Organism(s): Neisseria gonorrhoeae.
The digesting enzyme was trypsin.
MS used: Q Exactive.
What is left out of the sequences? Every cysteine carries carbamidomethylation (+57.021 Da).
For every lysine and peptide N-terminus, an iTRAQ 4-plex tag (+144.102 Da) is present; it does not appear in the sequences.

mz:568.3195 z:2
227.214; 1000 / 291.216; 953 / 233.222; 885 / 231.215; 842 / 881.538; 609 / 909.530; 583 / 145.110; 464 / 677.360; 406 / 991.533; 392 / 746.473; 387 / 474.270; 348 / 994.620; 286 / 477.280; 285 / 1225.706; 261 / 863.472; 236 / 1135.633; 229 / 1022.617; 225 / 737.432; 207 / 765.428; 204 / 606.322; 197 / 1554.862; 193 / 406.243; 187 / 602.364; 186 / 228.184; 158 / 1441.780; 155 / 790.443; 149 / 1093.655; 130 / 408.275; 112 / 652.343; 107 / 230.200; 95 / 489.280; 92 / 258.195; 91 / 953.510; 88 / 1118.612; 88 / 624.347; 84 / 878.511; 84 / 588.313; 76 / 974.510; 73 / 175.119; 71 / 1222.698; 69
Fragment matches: 175.119 y1 +R | 863.472 y7 | 1135.633 p | 145.110 intact tag
Possible sequences:
  QTVLNFNR | very likely
Calculated mass: 1134.6267 Da; Mass error: -2.0 ppm; Matched intensity: 9%; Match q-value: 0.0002; Source protein: Phosphoenolpyruvate carboxylase (ppc, Q5F5A9); Position in protein: 147-154; Protein's organism: Neisseria gonorrhoeae; Stretches of unproven order: T2-N7
Probable second peptide in the scan: LTDKYIAEADK [z=3] - 291.216 y1 | 406.243 y2 | 474.270 b3 | 477.280 y3 | 606.322 y4 | 677.360 y5 | 790.443 y6 | 909.530 b5 | 953.510 y7 | 1022.617 b6 | 1093.655 b7 | 1222.698 b8 | 1225.706 y8 | 1441.780 y10